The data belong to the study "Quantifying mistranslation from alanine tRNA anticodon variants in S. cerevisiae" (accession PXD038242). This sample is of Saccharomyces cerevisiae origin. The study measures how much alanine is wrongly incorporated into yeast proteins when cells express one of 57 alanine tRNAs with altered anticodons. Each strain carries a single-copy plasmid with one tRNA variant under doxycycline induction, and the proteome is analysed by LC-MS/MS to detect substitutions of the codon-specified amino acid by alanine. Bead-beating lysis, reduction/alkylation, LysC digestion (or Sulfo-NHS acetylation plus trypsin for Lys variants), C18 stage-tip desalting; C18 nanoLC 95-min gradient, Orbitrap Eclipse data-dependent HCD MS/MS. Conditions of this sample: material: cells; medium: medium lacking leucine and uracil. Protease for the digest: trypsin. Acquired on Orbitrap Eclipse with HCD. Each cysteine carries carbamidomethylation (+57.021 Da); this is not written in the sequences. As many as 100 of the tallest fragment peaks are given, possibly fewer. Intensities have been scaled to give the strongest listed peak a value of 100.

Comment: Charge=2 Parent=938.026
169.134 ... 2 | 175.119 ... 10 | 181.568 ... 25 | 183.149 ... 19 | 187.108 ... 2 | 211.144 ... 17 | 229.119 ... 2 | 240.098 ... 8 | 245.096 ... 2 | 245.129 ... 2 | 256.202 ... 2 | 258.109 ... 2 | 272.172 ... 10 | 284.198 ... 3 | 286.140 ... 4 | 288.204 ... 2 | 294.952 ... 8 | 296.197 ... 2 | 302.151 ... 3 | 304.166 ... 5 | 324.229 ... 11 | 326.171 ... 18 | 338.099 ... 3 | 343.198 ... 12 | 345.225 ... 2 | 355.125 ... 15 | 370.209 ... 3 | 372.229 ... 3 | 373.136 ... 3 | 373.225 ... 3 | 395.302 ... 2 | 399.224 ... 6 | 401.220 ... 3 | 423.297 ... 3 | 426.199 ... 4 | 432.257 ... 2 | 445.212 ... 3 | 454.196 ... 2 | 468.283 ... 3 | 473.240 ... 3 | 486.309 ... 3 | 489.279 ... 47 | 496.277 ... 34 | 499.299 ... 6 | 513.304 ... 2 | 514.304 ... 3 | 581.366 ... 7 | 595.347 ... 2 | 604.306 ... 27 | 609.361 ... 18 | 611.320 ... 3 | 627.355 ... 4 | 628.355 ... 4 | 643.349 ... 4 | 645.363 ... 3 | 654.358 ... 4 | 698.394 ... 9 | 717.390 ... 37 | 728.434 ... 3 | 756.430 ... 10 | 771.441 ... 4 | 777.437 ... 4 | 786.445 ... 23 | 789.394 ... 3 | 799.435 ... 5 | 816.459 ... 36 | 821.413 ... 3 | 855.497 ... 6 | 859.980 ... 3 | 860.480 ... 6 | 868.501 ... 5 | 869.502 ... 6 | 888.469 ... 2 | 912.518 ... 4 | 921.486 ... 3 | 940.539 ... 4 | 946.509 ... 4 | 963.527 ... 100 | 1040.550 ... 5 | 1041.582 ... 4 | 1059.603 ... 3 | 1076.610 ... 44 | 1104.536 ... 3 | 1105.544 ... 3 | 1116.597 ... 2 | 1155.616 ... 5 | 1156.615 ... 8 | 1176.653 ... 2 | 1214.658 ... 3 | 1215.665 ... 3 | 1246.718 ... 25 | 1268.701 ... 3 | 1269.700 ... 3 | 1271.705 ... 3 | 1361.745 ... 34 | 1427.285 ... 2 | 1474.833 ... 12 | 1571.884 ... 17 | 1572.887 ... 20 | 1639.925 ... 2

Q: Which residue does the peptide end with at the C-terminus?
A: Arginine, symbol R.

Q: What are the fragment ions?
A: 175.12 [y1], 345.23 [y2], 432.26 [y3], 489.28 [y4], 604.31 [y5], 717.39 [y6], 816.46 [y7], 963.53 [y8], 1076.61 [y9], 1246.72 [y10], 1361.75 [y11], 1474.83 [y12], 1571.88 [y13], 786.45 [y13²⁺], 859.98 [y14²⁺], 304.17 [b3], 401.22 [b4], 514.30 [b5], 799.44 [b7], 912.52 [b8], 946.51 [y8-NH3], 777.44 [y13-H2O²⁺], 611.32 [b6-H2O], 1041.58 [b9-H2O], 373.23 [a4], 486.31 [a5], 771.44 [a7], 183.15 [int. PL-CO], 211.14 [int. PL], 229.12 [int. LD], 245.13 [int. FP], 256.20 [int. K[Acetyl]I-CO], 284.20 [int. K[Acetyl]I], 286.14 [int. DK[Acetyl]], 302.15 [int. GFP], 326.17 [int. PLD], 399.22 [int. LDK[Acetyl]], 473.24 [int. FPLD], 496.28 [int. PLDK[Acetyl]], 609.36 [int. PLDK[Acetyl]I], 756.43 [int. PLDK[Acetyl]IF], 860.48 [y14²⁺ isotope], 1572.89 [y13 isotope]

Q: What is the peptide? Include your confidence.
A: VGFPLDK[Acetyl]IFVIDGSK[Acetyl]R (confidence 0.90)